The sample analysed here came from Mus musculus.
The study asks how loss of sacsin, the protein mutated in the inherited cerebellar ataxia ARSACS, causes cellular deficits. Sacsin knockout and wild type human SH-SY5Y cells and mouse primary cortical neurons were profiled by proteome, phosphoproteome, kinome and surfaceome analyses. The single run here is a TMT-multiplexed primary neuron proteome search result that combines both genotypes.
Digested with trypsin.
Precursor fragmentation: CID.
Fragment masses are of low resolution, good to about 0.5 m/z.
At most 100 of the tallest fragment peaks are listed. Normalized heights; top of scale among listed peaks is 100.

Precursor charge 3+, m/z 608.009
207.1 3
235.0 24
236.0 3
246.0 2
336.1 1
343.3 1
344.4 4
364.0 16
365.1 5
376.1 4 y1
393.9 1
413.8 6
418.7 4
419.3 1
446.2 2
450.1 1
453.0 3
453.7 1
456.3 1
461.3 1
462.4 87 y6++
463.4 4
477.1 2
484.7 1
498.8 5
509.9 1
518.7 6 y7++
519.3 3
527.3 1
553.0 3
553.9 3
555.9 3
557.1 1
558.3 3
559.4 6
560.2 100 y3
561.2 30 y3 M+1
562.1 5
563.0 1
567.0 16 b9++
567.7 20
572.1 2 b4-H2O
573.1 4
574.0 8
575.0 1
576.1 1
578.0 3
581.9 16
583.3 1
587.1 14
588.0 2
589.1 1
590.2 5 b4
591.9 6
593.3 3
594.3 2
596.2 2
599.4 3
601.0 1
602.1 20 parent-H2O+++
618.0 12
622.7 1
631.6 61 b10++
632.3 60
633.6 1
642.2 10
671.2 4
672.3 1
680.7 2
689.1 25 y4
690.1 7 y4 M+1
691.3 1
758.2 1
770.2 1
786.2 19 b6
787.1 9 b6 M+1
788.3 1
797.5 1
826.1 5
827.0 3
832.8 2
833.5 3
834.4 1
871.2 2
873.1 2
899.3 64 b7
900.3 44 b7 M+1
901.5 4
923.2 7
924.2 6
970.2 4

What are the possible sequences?
[TMT6plex]-SEGSPVLPHEPSK[TMT6plex]
How sure: 99%

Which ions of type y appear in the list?
y1, y3, y4, y6 and y7.

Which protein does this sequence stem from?
Traf2 and NCK-interacting protein kinase (Tnik, P83510), residues 737 to 749.

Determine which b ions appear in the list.
b4, b6, b7, b9 and b10.

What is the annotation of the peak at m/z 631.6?
The peak at m/z 631.6 belongs to b10++, i.e. the first 10 residues (SEGSPVLPHE), charge 2+.